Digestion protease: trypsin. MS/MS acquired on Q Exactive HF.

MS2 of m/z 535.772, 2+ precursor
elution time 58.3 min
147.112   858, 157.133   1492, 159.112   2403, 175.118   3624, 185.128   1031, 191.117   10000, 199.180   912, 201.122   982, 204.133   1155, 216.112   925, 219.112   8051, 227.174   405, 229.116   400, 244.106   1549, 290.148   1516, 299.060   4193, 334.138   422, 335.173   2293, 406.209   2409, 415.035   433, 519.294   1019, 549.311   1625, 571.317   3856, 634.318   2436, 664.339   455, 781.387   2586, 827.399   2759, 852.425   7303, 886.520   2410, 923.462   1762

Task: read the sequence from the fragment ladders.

For the precursor at m/z 535.772 in charge state 2+, the neutral mass is 1069.529 Da.

From a start of water plus a proton (19.018), the y ions read from the C-terminal end:
y1 147.112: +128.094 = K
y2 204.133: +57.021 = G
y3 335.173: +131.040 = M
y4 406.209: +71.036 = A
y5 519.294: +113.085 = L/I
y6 634.318: +115.024 = D
y7 781.387: +147.069 = F
y8 852.425: +71.038 = A
y9 923.462: +71.037 = A
MH+ - last y ion: 147.07 = F

The b series goes from the N-terminus, and its starting value is a proton (1.007):
b2 219.112: +218.105 = perhaps A + F (order unknown)
b3 290.148: +71.036 = A

The peptide FAAFDIAMGK is the match, with a theoretical mass of 1069.527 Da. The masses do not tell L from I, so that choice is not read from the ladders.

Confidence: secure, 99%
Annotation: a2 at 191.117 | b2 at 219.112 | y8 at 852.425 | y7 at 781.387 | y6 at 634.318 | y4 at 406.209 | y3 at 335.173 | y9 at 923.462 | b3 at 290.148 | internal-IA-CO at 157.133 | y2 at 204.133 | internal-IA at 185.128 | y5 at 519.294 | internal-DI-CO at 201.122 | y1 at 147.112 | internal-AFD at 334.138 | internal-DI at 229.116